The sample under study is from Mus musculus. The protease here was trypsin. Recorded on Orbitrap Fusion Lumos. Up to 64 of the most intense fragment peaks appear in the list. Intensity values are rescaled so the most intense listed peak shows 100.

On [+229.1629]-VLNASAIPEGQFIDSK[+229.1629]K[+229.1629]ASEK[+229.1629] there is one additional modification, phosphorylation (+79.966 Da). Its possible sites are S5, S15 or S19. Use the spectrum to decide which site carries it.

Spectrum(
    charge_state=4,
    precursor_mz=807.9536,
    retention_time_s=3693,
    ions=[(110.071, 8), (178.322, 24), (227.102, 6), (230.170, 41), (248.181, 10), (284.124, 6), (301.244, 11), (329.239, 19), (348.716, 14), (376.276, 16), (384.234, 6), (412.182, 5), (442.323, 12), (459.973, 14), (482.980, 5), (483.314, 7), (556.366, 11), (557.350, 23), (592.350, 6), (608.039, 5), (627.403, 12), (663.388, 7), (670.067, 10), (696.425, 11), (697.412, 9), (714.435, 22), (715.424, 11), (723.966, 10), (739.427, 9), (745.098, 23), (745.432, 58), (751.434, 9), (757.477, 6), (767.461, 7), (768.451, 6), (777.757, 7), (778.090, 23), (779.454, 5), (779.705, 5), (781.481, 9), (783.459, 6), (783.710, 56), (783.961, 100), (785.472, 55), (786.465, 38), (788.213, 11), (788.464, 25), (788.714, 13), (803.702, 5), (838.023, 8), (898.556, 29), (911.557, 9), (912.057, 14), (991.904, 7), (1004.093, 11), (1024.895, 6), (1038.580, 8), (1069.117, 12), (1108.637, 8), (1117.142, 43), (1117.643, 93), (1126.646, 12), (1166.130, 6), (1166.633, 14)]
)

Site assignment: S15 ([+229.1629]-VLNASAIPEGQFIDS[+79.9663]K[+229.1629]K[+229.1629]ASEK[+229.1629]). Evidence: y6(3+) at 459.973, y3 at 592.350 and y4 at 663.388. Fits S15. Does not fit S19. S15 accounts for b5 at 714.435, b6 at 785.472 and b7 at 898.556, which S5 cannot do.

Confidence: 99%
Annotated peaks: {"1117.643": "y14-H3PO4(2+) isotope", "785.472": "b6", "1117.142": "y14-H3PO4(2+)", "230.170": "intact tag", "898.556": "b7", "714.435": "b5", "329.239": "b1", "376.276": "y1", "1166.633": "y14(2+) isotope", "912.057": "y10-H3PO4(2+) isotope", "459.973": "y6(3+)", "442.323": "b2", "627.403": "b4", "1004.093": "y12-H3PO4(2+)", "696.425": "b5-H2O", "556.366": "b3", "301.244": "a1", "723.966": "y7-H3PO4(2+)", "697.412": "b5-NH3", "781.481": "y8-H3PO4(2+)", "911.557": "y10-H3PO4(2+)", "838.023": "y9-H3PO4(2+)", "777.757": "y14(3+)", "767.461": "b6-H2O", "663.388": "y4", "783.459": "parent-H3PO4(4+)", "768.451": "b6-NH3", "1166.130": "y14(2+)", "592.350": "y3", "284.124": "int(PEG)", "757.477": "a6", "412.182": "int(PEGQ)", "803.702": "parent-NH3(4+)"}